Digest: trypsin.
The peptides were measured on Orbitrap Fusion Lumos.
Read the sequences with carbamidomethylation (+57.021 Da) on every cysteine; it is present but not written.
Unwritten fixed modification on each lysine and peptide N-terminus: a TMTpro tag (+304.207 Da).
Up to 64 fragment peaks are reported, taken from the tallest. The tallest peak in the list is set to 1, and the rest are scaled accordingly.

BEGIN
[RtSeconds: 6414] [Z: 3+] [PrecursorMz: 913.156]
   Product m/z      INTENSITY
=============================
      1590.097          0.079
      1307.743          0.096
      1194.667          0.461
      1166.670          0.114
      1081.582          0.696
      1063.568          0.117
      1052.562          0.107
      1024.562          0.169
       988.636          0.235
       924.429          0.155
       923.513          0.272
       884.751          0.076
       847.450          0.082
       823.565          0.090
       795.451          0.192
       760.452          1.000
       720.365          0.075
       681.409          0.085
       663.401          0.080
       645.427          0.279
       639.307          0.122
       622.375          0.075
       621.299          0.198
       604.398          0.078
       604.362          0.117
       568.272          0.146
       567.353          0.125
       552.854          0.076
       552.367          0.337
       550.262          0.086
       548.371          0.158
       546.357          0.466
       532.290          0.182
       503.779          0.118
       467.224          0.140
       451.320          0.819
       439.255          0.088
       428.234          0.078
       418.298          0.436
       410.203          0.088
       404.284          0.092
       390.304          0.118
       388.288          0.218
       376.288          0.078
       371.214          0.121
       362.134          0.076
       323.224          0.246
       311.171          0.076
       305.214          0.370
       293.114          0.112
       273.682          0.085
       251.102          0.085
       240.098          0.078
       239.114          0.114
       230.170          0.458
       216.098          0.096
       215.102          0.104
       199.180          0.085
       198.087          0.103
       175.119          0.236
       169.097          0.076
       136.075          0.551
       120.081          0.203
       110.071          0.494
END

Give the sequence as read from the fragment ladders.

The precursor at m/z 913.156 with charge 3+ has a neutral mass of 2736.446 Da.

The y ladder begins at 19.018 (water plus a proton) and is read from the C-terminus:
y1 451.320: +432.302 = K(+304.21)
y2 552.367: +101.047 = T
y3 681.409: +129.042 = E
y4 795.451: +114.042 = N
y6 1052.562: +257.111 = a gap, perhaps A + W, or E + Q
Step from the final y ion to the whole peptide (MH+): 1684.89 = residues not identified by this step

b ladder from the N-terminus, baseline proton = 1.007:
b1 418.298: +417.291 = L/I with the terminal +304.21
b2 546.357: +128.059 = Q
b3 645.427: +99.070 = V
b4 760.452: +115.025 = D
b5 923.513: +163.061 = Y
b6 1024.562: +101.049 = T
b7 1081.582: +57.020 = G
b8 1194.667: +113.085 = L/I
b9 1307.743: +113.076 = L/I

Between the cleavages of b 1307.743 and y 1052.562, by the precursor mass: 378.16 = residues not identified by this step

These steps get as far as LQVDYTGLL(378.16 Da)(257.111 Da)NETK, leaving the gaps open. L is written for L/I.

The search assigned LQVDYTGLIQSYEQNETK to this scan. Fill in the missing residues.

378.16: QSY, 378.154 by calculation
257.111: EQ, 257.101 by calculation
Its calculated mass is 2736.447 Da, and the precursor gives 2736.446.

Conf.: near certain
Peaks accounted for: 451.320 -> y1 | 552.367 -> y2 | 681.409 -> y3 | 795.451 -> y4 | 1052.562 -> y6 | 418.298 -> b1 | 546.357 -> b2 | 645.427 -> b3 | 760.452 -> b4 | 923.513 -> b5 | 1024.562 -> b6 | 1081.582 -> b7 | 1194.667 -> b8 | 1307.743 -> b9 | 663.401 -> y3-H2O | 1063.568 -> b7-H2O | 390.304 -> a1 | 1166.670 -> a8 | 198.087 -> QS-H2O internal | 215.102 -> VD internal | 216.098 -> QS internal | 251.102 -> SY internal | 293.114 -> YE internal | 136.075 -> Imm-Y | 305.214 -> intact tag